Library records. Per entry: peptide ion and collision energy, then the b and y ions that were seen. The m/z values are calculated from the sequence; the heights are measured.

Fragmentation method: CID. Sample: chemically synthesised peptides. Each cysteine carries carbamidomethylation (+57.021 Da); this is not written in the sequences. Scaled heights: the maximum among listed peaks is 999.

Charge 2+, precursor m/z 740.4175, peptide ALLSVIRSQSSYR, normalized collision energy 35
(298.213 50) b3
(338.182 101) y2
(364.172 5) y6(2+)
(385.245 116) b4
(425.214 105) y3
(442.223 60) y7(2+)
(484.313 118) b5
(498.765 84) y8(2+)
(512.246 212) y4
(528.314 31) b10(2+)
(548.299 119) y9(2+)
(571.830 6) b11(2+)
(591.815 175) y10(2+)
(597.397 67) b6
(640.305 397) y5
(648.357 279) y11(2+)
(653.362 42) b12(2+)
(704.899 41) y12(2+)
(727.337 999) y6
(753.498 395) b7
(840.530 131) b8
(883.438 156) y7
(968.589 218) b9
(996.522 106) y8
(1055.621 201) b10
(1095.591 30) y9
(1142.653 279) b11
(1182.623 33) y10
(1295.707 8) y11
(1305.716 638) b12

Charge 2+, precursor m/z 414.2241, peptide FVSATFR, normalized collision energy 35
(175.119 20) y1
(247.144 355) b2
(291.156 2) y5(2+)
(322.187 17) y2
(334.176 29) b3
(340.690 3) y6(2+)
(405.213 385) b4
(423.235 39) y3
(494.272 42) y4
(506.261 10) b5
(581.304 999) y5
(653.329 11) b6
(680.373 14) y6

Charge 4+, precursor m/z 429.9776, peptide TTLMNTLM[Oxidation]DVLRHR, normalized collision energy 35
(175.119 61) y1
(194.459 4) y4(3+)
(203.103 94) b2
(227.482 45) y5(3+)
(291.185 5) y4(2+)
(312.178 5) y2
(314.836 62) y7(3+)
(316.187 218) b3
(340.719 34) y5(2+)
(386.213 129) y9(3+)
(398.233 75) y6(2+)
(424.228 110) y10(3+)
(447.227 46) b4
(467.908 26) y11(3+)
(468.279 12) y3
(471.751 999) y7(2+)
(505.603 199) y12(3+)
(528.293 183) y8(2+)
(539.285 22) y13(3+)
(561.270 32) b5
(578.816 55) y9(2+)
(581.363 11) y4
(635.838 38) y10(2+)
(662.318 112) b6
(680.431 1) y5
(701.358 5) y11(2+)
(703.363 3) b12(2+)
(775.402 8) b7
(922.437 1) b8

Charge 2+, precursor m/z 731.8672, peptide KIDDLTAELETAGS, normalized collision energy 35
(234.108 34) y3
(242.186 7) b2
(335.156 162) y4
(357.213 61) b3
(379.208 4) b7(2+)
(464.199 200) y5
(472.240 144) b4
(500.271 37) b9(2+)
(564.793 44) b10(2+)
(577.283 566) y6
(585.324 461) b5
(615.317 288) b11(2+)
(650.835 443) b12(2+)
(679.346 999) b13(2+)
(686.372 426) b6
(706.325 391) y7
(757.409 506) b7
(777.362 194) y8
(878.410 241) y9
(886.452 745) b8
(991.494 49) y10
(999.536 562) b9
(1106.521 28) y11
(1128.578 553) b10
(1221.548 28) y12
(1229.626 341) b11
(1300.663 131) b12
(1334.632 16) y13
(1357.685 14) b13

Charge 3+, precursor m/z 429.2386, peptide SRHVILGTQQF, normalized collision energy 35
(166.086 130) y1
(191.103 1) b3(2+)
(244.140 2) b2
(294.145 38) y2
(297.180 14) b5(2+)
(353.722 29) b6(2+)
(381.199 6) b3
(382.232 12) b7(2+)
(422.203 2) y3
(432.756 10) b8(2+)
(480.268 7) b4
(496.785 324) b9(2+)
(523.251 1) y4
(560.815 999) b10(2+)
(580.273 4) y5
(593.352 13) b5
(693.357 7) y6
(706.436 6) b6
(763.457 1) b7
(864.505 1) b8
(992.564 1) b9

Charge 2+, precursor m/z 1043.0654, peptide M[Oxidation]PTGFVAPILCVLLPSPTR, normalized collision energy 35
(346.143 11) b3
(373.219 30) y3
(403.165 56) b4
(460.251 35) y4
(521.789 5) y9(2+)
(550.233 105) b5
(557.304 999) y5
(578.331 6) y10(2+)
(649.301 214) b6
(670.388 448) y6
(720.339 331) b7
(768.453 26) y14(2+)
(783.472 150) y7
(817.391 17) b8
(870.497 18) y16(2+)
(882.541 103) y8
(921.021 10) y17(2+)
(930.475 54) b9
(969.548 14) y18(2+)
(1155.655 58) y10
(1268.740 31) y11
(1365.792 277) y12
(1415.743 20) b13
(1436.829 138) y13
(1528.827 17) b14
(1535.898 43) y14
(1682.966 4) y15
(1712.911 2) b16
(1739.988 9) y16
(1911.012 1) b18

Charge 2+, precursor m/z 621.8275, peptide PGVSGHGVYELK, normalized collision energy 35
(254.150 99) b3
(260.197 383) y2
(268.135 14) b6(2+)
(341.182 64) b4
(346.180 24) b8(2+)
(389.239 38) y3
(398.203 30) b5
(423.229 37) y7(2+)
(427.711 45) b9(2+)
(492.233 197) b10(2+)
(495.256 149) y9(2+)
(535.262 316) b6
(544.790 201) y10(2+)
(548.775 205) b11(2+)
(552.303 279) y4
(573.301 413) y11(2+)
(592.284 101) b7
(651.371 52) y5
(691.352 253) b8
(708.393 350) y6
(845.452 238) y7
(854.416 149) b9
(902.473 349) y8
(983.458 999) b10
(989.505 505) y9
(1088.573 57) y10
(1096.542 448) b11
(1145.595 54) y11